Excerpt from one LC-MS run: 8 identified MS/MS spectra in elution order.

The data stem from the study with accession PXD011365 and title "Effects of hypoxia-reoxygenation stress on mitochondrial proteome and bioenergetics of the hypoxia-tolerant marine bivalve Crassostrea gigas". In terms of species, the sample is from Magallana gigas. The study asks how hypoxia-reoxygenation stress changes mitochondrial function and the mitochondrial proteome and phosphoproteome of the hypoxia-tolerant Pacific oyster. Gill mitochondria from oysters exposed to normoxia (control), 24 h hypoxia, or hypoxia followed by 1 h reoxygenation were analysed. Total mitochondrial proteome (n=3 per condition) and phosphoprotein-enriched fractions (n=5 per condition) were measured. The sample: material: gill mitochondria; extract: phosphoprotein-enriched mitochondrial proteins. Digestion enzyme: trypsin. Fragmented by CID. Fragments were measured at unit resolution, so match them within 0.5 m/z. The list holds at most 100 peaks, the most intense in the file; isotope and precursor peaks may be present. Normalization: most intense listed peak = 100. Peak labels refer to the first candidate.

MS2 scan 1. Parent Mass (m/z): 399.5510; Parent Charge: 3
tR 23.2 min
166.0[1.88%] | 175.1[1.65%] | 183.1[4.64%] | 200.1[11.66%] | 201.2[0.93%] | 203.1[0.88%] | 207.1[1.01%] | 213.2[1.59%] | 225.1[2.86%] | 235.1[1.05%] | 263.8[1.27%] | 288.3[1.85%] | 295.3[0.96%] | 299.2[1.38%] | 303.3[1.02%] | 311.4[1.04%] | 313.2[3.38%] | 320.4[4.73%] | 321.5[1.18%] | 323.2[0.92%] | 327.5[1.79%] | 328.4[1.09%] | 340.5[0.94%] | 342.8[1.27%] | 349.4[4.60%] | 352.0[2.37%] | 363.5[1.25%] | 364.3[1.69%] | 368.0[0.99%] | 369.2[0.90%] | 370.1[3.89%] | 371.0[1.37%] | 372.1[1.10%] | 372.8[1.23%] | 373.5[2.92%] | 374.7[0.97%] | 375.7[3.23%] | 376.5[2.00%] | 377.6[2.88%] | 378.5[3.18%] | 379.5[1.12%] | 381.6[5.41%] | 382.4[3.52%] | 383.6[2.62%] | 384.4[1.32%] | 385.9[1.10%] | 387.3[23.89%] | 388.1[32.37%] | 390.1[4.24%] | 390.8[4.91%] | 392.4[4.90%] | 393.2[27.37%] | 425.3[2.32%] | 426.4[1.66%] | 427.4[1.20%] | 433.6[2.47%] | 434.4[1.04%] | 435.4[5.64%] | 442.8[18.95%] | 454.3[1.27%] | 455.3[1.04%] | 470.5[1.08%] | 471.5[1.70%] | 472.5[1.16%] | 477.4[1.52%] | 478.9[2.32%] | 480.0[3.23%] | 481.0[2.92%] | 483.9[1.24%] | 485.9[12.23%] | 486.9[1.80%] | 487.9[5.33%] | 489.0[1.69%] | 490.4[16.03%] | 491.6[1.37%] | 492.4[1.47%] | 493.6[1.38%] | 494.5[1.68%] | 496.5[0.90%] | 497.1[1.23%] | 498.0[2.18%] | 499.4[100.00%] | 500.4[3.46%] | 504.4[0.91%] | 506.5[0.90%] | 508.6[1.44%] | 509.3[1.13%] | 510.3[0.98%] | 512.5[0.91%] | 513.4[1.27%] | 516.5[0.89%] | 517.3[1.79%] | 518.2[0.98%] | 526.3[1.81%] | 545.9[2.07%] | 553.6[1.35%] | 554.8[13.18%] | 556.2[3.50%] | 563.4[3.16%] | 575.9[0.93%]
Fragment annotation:
442.8: y7^2
499.4: y8^2
200.1: b2
313.2: b3
490.4: y8-18^2
Likeliest peptide: AQLTEHTIQR [almost certain]
Matched intensity: 34%

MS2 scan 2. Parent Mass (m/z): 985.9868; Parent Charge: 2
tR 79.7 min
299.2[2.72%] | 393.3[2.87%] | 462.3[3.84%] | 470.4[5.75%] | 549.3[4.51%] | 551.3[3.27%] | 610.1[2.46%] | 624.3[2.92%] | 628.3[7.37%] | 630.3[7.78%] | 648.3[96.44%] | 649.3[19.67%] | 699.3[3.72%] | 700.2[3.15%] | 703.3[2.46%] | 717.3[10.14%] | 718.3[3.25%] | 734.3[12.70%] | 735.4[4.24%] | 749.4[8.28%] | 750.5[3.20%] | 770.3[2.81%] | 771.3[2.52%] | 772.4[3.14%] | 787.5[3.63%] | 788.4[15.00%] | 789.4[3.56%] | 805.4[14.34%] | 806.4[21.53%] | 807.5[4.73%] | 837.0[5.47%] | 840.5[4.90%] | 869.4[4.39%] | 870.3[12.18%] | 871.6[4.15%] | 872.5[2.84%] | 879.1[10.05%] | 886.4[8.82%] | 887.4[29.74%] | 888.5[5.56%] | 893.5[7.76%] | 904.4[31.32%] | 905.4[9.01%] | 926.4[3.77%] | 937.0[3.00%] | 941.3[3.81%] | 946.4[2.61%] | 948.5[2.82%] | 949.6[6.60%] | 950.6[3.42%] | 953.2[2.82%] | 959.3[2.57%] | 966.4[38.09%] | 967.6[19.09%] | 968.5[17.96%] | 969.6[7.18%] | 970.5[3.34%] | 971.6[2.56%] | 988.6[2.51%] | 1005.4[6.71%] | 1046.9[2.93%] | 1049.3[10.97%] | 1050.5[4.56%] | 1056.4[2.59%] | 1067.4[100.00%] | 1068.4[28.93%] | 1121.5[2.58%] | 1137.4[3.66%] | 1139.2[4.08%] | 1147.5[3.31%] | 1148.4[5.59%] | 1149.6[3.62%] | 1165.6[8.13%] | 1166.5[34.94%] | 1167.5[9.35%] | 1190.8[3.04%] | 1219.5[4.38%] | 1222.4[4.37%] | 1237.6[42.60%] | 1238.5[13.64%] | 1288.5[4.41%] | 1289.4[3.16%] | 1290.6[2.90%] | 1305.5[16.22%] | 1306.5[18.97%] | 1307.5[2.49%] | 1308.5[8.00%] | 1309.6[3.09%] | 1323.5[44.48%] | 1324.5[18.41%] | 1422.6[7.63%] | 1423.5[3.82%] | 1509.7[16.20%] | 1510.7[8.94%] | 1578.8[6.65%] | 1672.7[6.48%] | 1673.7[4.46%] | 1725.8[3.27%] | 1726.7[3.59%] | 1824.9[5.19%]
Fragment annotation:
393.3: y3
551.3: y5
648.3: y6
749.4: y7
806.4: y8
966.4: y9
1067.4: y10
1166.5: y11
1237.6: y12
1308.5: y13
1422.6: y14
1509.7: y15
1672.7: y16
837.0: y16^2
893.5: y17^2
299.2: b3
462.3: b4
549.3: b5
734.3: b7
805.4: b8
904.4: b9
1005.4: b10
1165.6: b11
1222.4: b12
1323.5: b13
1578.8: b16
1725.8: b17
1824.9: b18
630.3: y6-18
948.5: y9-18
1219.5: y12-18
717.3: b7-17
787.5: b8-18
886.4: b9-18
887.4: b9-17
1147.5: b11-18
1305.5: b13-18
1306.5: b13-17
788.4: b8-17 or y8-18
649.3: y6 13C
718.3: b7-17 13C
735.4: b7 13C
750.5: y7 13C
807.5: y8 13C
888.5: b9-17 13C
905.4: b9 13C
967.6: y9 13C
1068.4: y10 13C
1167.5: y11 13C
1238.5: y12 13C
1307.5: b13-17 13C
1309.6: y13 13C
1324.5: b13 13C
1423.5: y14 13C
1510.7: y15 13C
1673.7: y16 13C
1726.7: b17 13C
Likeliest peptide: NALYSNAAVTC[Carbamidomethyl]GTPGTFVK [almost certain]
Matched intensity: 81%

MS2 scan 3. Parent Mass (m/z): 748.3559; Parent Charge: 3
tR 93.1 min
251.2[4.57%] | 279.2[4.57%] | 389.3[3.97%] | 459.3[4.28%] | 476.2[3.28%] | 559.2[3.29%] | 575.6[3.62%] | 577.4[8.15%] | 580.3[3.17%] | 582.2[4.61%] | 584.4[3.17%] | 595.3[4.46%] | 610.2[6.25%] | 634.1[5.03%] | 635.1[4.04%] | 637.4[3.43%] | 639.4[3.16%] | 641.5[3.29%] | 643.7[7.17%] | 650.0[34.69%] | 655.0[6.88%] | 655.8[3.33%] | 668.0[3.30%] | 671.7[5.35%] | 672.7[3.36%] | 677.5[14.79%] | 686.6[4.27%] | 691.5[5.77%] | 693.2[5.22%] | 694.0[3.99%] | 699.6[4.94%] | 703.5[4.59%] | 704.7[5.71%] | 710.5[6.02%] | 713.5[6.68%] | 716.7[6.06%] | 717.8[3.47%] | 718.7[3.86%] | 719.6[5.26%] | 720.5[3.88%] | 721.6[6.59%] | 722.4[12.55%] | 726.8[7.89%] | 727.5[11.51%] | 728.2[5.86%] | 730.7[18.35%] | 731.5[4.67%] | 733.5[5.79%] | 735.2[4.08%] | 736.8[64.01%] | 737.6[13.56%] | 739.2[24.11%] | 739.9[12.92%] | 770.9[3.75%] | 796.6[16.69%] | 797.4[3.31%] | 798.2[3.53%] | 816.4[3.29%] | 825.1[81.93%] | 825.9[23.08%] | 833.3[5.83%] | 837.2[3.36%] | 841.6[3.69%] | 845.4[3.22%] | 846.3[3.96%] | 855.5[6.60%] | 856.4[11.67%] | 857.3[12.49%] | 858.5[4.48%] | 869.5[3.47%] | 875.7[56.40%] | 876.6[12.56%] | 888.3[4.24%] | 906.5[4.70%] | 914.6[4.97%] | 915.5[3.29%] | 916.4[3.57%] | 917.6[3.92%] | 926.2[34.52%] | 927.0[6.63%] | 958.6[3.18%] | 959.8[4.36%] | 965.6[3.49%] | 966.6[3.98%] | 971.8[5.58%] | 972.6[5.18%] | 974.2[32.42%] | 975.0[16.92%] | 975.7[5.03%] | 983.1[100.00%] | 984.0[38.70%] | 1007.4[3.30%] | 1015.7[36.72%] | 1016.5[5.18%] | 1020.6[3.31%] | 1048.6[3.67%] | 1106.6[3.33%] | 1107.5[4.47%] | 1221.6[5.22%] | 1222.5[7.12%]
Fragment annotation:
1020.6: y8
796.6: y13^2
825.1: y14^2
875.7: y15^2
926.2: y16^2
983.1: y17^2
279.2: b2
595.3: b5
739.2: b7
974.2: y17-18^2
577.4: b5-18
722.4: b7-17
Likeliest peptide: FMNTTGSPVC[Carbamidomethyl]QDLQDKVFR [almost certain]
Matched intensity: 37%

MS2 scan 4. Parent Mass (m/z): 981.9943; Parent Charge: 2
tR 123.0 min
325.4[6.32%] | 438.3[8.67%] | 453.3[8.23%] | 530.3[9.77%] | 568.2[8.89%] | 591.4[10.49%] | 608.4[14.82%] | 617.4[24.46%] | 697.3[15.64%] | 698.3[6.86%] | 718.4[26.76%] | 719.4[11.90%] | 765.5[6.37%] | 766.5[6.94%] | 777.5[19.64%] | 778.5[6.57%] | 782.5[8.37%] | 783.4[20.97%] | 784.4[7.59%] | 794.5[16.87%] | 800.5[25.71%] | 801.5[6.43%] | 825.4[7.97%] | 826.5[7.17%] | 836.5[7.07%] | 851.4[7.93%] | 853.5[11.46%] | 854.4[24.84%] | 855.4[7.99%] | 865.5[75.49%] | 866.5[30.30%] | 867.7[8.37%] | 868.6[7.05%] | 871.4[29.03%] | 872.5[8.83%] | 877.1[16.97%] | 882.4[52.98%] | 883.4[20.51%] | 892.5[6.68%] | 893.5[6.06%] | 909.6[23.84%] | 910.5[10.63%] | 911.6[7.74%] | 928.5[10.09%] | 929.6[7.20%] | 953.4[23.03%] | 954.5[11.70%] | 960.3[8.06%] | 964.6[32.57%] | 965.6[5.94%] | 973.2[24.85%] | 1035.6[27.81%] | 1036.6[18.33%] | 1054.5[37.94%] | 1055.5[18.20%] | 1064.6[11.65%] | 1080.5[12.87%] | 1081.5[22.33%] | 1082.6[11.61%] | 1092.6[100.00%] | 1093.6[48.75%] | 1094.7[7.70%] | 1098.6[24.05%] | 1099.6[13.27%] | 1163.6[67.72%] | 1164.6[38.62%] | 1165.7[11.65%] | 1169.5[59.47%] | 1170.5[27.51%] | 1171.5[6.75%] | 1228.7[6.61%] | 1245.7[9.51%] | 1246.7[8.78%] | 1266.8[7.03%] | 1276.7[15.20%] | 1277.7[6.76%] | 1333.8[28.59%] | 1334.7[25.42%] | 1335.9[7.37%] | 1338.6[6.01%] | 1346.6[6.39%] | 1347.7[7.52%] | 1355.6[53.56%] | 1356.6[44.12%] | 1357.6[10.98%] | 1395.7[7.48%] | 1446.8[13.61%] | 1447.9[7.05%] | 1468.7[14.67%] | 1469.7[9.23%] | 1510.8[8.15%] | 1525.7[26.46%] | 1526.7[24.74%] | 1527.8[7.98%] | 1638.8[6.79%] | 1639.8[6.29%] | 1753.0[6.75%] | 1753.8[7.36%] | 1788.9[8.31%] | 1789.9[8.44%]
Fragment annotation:
530.3: y4
617.4: y5
718.4: y6
865.5: y7
1035.6: y9
1092.6: y10
1163.6: y11
1276.7: y12
1333.8: y13
1446.8: y14
800.5: b8
871.4: b9
928.5: b10
1098.6: b12
1245.7: b13
1346.6: b14
1788.9: b18
782.5: b8-18
783.4: b8-17
853.5: b9-18
854.4: b9-17
1080.5: b12-18
1081.5: b12-17
1228.7: b13-17
973.2: precursor-18^2
719.4: y6 13C
784.4: b8-17 13C
801.5: b8 13C
855.4: b9-17 13C
866.5: y7 13C
872.5: b9 13C
929.6: b10 13C
1036.6: y9 13C
1082.6: b12-17 13C
1093.6: y10 13C
1099.6: b12 13C
1164.6: y11 13C
1246.7: b13 13C
1277.7: y12 13C
1334.7: y13 13C
1447.9: y14 13C
1789.9: b18 13C
Likeliest peptide: ANDSELGLAGGIFTSNLQR [almost certain]
Matched intensity: 51%

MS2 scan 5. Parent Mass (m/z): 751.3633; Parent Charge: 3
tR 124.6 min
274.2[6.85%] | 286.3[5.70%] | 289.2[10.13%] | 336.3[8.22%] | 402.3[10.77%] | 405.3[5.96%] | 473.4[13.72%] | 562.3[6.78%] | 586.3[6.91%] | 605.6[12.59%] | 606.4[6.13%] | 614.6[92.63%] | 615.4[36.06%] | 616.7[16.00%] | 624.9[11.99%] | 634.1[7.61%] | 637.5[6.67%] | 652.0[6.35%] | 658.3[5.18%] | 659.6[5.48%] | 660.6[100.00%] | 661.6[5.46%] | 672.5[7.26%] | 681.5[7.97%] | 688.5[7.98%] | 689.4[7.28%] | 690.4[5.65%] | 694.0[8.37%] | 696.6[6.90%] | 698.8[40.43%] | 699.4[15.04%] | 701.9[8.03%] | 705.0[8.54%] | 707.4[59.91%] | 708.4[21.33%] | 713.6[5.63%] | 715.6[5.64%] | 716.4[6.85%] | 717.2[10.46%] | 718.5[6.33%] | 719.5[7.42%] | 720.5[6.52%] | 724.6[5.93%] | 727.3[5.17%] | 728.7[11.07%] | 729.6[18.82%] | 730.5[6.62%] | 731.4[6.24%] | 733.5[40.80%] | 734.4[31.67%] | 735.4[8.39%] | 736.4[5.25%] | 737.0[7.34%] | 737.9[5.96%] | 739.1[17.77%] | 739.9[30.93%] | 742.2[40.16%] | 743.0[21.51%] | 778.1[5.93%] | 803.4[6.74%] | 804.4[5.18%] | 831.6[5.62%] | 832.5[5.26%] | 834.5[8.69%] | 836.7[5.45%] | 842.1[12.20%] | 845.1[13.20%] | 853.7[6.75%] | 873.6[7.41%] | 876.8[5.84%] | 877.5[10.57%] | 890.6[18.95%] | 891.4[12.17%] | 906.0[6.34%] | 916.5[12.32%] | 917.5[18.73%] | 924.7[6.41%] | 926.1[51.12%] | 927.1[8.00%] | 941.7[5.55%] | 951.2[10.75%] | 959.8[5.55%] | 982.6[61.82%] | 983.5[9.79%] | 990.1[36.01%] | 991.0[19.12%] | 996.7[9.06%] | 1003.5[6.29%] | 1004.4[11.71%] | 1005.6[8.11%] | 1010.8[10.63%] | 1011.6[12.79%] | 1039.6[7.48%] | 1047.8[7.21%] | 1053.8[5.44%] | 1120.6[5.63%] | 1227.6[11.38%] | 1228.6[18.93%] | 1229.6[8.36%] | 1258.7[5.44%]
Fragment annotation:
289.2: y3
402.3: y4
473.4: y5
586.3: y6
877.5: y8
1120.6: y10
624.9: y11^2
681.5: y12^2
924.7: y16^2
405.3: b3
1004.4: b8
688.5: b11^2
890.6: b14^2
926.1: b15^2
982.6: b16^2
1039.6: b18^2
Likeliest peptide: QLYTQQEIQDQMC[Carbamidomethyl]LALGGR [highly likely]
Matched intensity: 18%

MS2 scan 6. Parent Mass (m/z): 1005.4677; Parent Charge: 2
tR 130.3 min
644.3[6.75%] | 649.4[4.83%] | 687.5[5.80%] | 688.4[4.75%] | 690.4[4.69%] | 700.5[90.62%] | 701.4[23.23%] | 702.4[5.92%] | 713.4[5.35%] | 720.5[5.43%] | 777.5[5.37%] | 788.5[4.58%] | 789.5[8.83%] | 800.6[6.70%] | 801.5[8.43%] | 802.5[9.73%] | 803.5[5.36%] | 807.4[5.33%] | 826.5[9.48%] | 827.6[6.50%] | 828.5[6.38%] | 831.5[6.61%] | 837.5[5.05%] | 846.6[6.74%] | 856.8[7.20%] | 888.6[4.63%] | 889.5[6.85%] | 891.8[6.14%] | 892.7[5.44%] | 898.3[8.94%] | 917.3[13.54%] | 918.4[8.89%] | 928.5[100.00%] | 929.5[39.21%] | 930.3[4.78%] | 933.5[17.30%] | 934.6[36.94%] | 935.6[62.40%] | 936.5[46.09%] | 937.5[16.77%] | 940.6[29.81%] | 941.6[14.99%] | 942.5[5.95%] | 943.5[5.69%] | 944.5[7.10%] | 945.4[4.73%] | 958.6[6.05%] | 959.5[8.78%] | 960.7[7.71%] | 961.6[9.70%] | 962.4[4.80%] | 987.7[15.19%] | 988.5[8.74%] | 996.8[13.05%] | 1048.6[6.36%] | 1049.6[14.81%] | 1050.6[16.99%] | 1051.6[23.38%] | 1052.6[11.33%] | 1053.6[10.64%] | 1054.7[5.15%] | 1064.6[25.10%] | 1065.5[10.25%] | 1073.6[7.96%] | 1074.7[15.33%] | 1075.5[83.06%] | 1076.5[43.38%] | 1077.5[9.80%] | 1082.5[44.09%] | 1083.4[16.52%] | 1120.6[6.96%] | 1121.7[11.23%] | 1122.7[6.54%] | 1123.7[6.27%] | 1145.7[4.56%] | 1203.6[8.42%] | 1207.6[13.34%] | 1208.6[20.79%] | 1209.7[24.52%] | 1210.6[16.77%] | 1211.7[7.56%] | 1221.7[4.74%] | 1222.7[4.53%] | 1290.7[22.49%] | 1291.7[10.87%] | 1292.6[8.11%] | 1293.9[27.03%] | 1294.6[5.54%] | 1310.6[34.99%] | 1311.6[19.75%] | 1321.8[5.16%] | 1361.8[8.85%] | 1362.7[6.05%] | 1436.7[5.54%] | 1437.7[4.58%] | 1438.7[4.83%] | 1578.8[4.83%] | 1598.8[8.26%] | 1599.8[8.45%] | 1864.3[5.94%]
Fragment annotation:
700.5: y6
831.5: y7
928.5: y8
1075.5: y9
1203.6: y10
1290.7: y11
1361.8: y12
649.4: b6
720.5: b7
807.4: b8
935.6: b9
1082.5: b10
1310.6: b12
1578.8: y14-17
1064.6: b10-18
1436.7: a14
789.5: b8-18 or y14-18^2
996.8: precursor-18^2
701.4: y6 13C
929.5: y8 13C
936.5: b9 13C
1065.5: b10-18 13C
1076.5: y9 13C
1083.4: b10 13C
1291.7: y11 13C
1311.6: b12 13C
1362.7: y12 13C
Likeliest peptide: GEVESFASQFPMPGLEER [highly likely]
Matched intensity: 52%

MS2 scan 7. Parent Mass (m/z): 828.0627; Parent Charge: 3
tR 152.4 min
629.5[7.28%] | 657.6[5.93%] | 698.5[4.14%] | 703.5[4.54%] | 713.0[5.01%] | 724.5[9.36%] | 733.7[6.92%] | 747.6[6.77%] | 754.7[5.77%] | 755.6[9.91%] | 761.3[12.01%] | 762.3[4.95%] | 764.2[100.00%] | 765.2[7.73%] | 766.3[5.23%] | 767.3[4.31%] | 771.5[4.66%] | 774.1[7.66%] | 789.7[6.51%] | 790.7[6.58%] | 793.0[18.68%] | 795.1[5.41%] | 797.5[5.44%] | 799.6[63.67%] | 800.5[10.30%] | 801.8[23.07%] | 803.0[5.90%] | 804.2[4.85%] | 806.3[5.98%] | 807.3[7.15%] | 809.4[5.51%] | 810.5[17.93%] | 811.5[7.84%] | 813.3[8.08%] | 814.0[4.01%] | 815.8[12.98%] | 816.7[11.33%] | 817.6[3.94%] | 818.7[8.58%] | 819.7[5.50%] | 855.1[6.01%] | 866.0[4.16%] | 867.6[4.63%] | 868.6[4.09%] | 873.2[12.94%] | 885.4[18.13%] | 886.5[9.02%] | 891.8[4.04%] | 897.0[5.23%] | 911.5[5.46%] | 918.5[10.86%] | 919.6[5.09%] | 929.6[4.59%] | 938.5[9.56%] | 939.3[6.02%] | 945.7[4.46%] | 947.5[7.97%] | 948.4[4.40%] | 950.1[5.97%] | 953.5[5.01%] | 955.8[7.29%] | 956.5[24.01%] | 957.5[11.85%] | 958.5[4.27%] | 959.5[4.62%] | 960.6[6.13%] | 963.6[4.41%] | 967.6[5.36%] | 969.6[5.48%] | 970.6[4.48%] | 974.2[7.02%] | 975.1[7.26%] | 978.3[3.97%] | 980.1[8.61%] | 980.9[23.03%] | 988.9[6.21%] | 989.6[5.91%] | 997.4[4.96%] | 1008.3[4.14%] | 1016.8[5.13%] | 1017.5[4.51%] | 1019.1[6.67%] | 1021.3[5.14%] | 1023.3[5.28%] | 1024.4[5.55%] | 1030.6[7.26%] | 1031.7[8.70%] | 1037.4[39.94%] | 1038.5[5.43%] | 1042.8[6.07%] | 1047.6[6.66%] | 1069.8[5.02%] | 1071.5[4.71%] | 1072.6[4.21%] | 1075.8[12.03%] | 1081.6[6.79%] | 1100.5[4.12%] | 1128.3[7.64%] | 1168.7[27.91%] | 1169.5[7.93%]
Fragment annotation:
703.5: y5
918.5: y7
1047.6: y8
764.2: y13^2
799.6: y14^2
873.2: y15^2
885.4: b7
956.5: b8
1075.8: b19^2
980.1: y17-18^2
938.5: y16^2 or b8-18
886.5: b7 13C
919.6: y7 13C
957.5: b8 13C
Likeliest peptide: FMVQTMFAPDGPIESQEQLWK [almost certain]
Matched intensity: 32%

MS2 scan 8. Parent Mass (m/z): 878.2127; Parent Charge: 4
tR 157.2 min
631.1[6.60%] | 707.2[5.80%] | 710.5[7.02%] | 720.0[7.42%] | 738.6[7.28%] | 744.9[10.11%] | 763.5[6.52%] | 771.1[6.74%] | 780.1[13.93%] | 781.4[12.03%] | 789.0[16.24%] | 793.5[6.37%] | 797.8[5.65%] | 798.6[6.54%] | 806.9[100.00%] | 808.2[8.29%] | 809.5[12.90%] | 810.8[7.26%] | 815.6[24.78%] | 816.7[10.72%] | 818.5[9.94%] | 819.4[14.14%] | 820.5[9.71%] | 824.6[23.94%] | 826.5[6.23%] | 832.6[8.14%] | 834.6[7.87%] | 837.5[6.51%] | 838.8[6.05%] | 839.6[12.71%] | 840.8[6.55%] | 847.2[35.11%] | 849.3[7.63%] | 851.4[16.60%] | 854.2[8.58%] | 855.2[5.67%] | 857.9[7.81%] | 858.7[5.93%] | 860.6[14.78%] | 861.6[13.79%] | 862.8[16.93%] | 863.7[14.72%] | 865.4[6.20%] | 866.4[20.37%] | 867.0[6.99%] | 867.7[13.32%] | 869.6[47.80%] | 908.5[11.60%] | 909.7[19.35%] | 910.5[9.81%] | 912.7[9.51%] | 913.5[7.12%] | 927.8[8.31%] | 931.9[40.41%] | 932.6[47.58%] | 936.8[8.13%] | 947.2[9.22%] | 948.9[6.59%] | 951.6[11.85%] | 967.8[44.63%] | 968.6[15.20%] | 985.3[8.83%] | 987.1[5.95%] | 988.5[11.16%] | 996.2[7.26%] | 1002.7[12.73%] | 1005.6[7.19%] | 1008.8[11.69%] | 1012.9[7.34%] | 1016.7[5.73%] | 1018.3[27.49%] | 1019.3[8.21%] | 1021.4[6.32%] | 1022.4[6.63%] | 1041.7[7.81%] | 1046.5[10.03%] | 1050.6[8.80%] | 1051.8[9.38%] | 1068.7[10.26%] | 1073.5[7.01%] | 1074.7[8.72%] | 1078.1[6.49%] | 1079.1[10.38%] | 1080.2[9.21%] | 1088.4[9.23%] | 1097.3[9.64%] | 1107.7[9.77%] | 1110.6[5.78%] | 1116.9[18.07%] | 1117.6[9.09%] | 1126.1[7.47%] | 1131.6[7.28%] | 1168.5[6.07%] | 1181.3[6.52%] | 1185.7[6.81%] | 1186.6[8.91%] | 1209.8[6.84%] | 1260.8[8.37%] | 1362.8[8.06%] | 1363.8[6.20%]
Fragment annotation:
710.5: y7
781.4: y8
1185.7: y12
847.2: y17^2
931.9: y19^2
967.8: y20^2
1018.3: y21^2
1068.7: y22^2
1097.3: y23^2
832.6: b8
1002.7: b10
1131.6: b11
1260.8: b12
789.0: b16^2
824.6: b17^2
909.7: b19^2
Likeliest peptide: GTLGDKLFGLEEGGTTALGPALLIATTMAGQHPGSK [almost certain]
Matched intensity: 23%